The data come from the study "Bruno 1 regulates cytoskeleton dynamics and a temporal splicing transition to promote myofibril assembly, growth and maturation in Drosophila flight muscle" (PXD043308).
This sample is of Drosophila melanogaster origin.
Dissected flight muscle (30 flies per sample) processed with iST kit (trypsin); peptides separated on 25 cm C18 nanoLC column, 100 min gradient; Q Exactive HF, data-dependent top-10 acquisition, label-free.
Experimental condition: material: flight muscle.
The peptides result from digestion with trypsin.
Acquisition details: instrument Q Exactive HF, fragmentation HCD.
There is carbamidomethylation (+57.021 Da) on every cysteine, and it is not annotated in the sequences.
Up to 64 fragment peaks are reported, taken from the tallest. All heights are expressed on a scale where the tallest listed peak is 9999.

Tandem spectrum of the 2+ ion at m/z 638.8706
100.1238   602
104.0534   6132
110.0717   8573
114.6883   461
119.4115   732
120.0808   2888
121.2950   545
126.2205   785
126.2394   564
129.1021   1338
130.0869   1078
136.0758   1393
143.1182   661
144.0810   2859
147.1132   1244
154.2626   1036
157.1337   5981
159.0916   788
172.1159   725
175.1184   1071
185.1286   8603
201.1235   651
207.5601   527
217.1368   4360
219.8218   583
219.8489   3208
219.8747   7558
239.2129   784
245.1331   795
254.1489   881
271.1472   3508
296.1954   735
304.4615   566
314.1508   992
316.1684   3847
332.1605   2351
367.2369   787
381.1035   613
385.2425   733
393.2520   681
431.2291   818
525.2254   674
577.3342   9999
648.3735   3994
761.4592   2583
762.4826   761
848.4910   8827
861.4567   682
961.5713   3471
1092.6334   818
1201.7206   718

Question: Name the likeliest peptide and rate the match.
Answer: LAMLSLAPSFVK
Certainty: 99%

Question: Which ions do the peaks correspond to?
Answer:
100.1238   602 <unknown>
104.0534   6132 <imm M>
110.0717   8573 <unknown>
114.6883   461 <unknown>
119.4115   732 <unknown>
120.0808   2888 <imm F>
121.2950   545 <unknown>
126.2205   785 <unknown>
126.2394   564 <unknown>
129.1021   1338 <y1-18>
130.0869   1078 <y1-17>
136.0758   1393 <unknown>
143.1182   661 <unknown>
144.0810   2859 <unknown>
147.1132   1244 <y1>
154.2626   1036 <unknown>
157.1337   5981 <a2>
159.0916   788 <unknown>
172.1159   725 <unknown>
175.1184   1071 <unknown>
185.1286   8603 <b2>
201.1235   651 <LS internal>
207.5601   527 <unknown>
217.1368   4360 <ML-28 internal>
219.8218   583 <unknown>
219.8489   3208 <unknown>
219.8747   7558 <unknown>
239.2129   784 <unknown>
245.1331   795 <ML internal>
254.1489   881 <unknown>
271.1472   3508 <unknown>
296.1954   735 <unknown>
304.4615   566 <unknown>
314.1508   992 <PSF-18 internal>
316.1684   3847 <b3>
332.1605   2351 <PSF internal>
367.2369   787 <unknown>
381.1035   613 <unknown>
385.2425   733 <LSLA internal>
393.2520   681 <y3>
431.2291   818 <PSFV internal>
525.2254   674 <unknown>
577.3342   9999 <y5>
648.3735   3994 <y6>
761.4592   2583 <y7>
762.4826   761 <unknown>
848.4910   8827 <y8>
861.4567   682 <unknown>
961.5713   3471 <y9>
1092.6334   818 <y10>
1201.7206   718 <unknown>

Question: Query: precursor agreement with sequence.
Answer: The m/z should be 638.8703 in theory, so the error is +0.4 ppm.